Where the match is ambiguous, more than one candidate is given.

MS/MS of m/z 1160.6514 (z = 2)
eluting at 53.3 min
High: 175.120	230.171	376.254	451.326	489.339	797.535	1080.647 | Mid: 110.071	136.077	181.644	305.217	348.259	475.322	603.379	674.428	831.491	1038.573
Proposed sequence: [+304.2071]-ALGGASGGYTTGPEPLVSLLR - highly likely
PTMs: a TMTpro tag on the N-terminus | Formula: C97[13C]7H171N25[15N]2O32 | Calculated mass: 2319.2759 Da | Error: +5.3 ppm | Explained intensity: 70% | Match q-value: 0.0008 | Observed mass: 2319.288 Da | Order taken from the database: S6-Y9, G12-E14, P15-L20
Fragment matches:
immonium Y 136.077
y1 175.120
tag ion 305.217
a1 348.259
b1 376.254
b2 489.339
b4 603.379
b5 674.428
y7 797.535
b9 1038.573
y10 1080.647

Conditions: The sample was prepared from Mus musculus. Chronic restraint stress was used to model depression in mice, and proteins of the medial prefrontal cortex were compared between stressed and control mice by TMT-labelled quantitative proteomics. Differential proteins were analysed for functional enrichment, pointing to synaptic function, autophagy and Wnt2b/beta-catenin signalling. Conditions of this sample: material: medial prefrontal cortex. Protein cleavage by trypsin. The instrument used was Orbitrap Fusion Lumos.